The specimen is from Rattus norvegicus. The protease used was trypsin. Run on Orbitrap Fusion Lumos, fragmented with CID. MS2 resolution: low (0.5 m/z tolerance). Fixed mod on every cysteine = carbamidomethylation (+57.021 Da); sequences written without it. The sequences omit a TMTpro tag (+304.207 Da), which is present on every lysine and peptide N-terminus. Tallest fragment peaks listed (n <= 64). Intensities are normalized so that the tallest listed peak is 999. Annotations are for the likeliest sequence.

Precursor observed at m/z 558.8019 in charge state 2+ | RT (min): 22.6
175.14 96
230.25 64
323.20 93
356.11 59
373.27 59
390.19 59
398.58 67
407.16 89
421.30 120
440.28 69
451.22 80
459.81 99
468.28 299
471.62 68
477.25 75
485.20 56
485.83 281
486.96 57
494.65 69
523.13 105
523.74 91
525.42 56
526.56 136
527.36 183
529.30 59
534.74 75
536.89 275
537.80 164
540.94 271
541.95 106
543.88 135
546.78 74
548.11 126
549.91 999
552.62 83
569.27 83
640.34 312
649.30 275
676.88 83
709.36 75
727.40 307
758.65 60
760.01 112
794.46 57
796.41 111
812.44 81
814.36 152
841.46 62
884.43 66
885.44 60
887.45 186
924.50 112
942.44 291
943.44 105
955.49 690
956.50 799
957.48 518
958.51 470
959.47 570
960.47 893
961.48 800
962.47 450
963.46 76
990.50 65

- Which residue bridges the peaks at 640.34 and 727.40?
  The gap amounts to 87.06; the matching residue is serine (S) at residue mass 87.03.

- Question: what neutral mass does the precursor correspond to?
  1115.589 Da, from (m/z − 1.00728) × 2.

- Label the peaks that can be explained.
  y1 175.14
y3 390.19
y4 477.25
y5 548.11
y6 649.30
b1 468.28
b2 569.27
b3 640.34
b4 727.40
b5 814.36
b6 942.44
b4-H2O 709.36
b5-H2O 796.41
b6-H2O 924.50
a1 440.28
p-H2O++ 549.91
b6 isotope 943.44

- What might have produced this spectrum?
  YTASSQR (prob. 99%)